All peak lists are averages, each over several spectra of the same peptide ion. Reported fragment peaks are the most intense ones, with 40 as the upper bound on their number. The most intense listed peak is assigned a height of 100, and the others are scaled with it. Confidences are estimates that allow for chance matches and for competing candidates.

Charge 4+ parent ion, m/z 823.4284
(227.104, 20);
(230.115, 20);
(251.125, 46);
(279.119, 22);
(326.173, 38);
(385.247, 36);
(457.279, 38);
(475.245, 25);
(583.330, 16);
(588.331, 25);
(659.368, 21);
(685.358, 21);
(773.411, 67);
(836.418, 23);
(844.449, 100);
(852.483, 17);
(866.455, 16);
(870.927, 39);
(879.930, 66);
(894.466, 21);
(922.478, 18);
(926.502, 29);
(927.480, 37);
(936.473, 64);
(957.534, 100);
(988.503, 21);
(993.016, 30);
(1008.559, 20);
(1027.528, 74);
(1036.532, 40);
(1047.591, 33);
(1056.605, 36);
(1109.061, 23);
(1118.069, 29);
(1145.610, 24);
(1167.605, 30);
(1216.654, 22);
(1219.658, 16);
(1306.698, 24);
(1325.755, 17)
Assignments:
mz,ion
475.245,y3 +YHR
588.331,y4 +L
659.368,y5 +A
773.411,y6 +N
844.449,y7 +A
957.534,y8 +I
1056.605,y9 +V
1219.658,y10 +Y
1306.698,y11 +S
836.418,b15(2+)
879.930,b16(2+) +S
936.473,b17(2+) +I
993.016,b18(2+) +L
1036.532,b19(2+) +S
1118.069,b20(2+) +Y
1167.605,b21(2+) +V
870.927,b16-18(2+)
1027.528,b19-18(2+)
1109.061,b20-18(2+)
Best hit: SASSKHNERLEFLGDSILSYVIANALYHR
P(correct): 90%
Mods: none; Formula: C146H228N42O45; Residues the ladder does not order: S1-D15, Y27-R29

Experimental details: The sample analysed here came from Escherichia coli. Fragmentation was carried out by HCD.